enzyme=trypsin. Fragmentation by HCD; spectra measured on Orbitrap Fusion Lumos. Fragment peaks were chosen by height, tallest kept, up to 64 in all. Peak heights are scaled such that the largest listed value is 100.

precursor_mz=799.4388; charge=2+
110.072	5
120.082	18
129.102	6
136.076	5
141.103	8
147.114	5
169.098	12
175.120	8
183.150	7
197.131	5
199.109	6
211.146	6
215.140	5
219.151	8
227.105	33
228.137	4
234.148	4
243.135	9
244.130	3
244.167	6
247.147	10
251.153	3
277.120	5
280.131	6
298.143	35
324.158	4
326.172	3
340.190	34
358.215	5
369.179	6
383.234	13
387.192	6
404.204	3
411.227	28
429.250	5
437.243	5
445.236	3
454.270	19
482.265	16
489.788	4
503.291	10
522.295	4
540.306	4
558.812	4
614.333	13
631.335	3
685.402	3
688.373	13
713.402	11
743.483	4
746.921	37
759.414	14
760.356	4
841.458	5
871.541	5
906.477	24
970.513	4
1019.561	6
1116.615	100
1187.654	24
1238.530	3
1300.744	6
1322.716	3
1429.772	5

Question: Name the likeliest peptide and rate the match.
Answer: APELAPIFAGQVQEK
Estimated confidence: 0.99

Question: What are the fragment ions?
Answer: 120.082: F immonium, 129.102: y(1)-H2O, 141.103: a(2), 147.114: y(1), 169.098: b(2), 183.150: int(PI-CO), 199.109: int(PE-CO), 211.146: int(PI), 215.140: int(EL-CO), 227.105: int(PE), 228.137: int(QV), 243.135: int(EL), 280.131: b(3)-H2O, 298.143: b(3), 340.190: int(PEL), 358.215: int(PIF), 383.234: a(4), 387.192: y(3)-NH3, 411.227: b(4), 429.250: int(APIF), 445.236: y(8)-NH3 2+, 454.270: a(5), 482.265: b(5), 503.291: y(4), 558.812: y(10) 2+, 614.333: int(PIFAGQ), 688.373: y(6), 759.414: y(7), 906.477: y(8), 1019.561: y(9), 1116.615: y(10), 1187.654: y(11), 1300.744: y(12), 1322.716: b(13), 1429.772: y(13)

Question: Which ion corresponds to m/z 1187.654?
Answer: That's y(11) at m/z 1187.654, in other words the last 11 residues (APIFAGQVQEK), charge 1+.

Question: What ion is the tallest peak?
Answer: It is y(10) at m/z 1116.615: the last 10 residues (PIFAGQVQEK), charge 1+.

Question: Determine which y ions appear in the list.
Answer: y1, y4, y6, y7, y8, y9, y10, y11, y12 and y13.

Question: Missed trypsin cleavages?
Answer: There are none.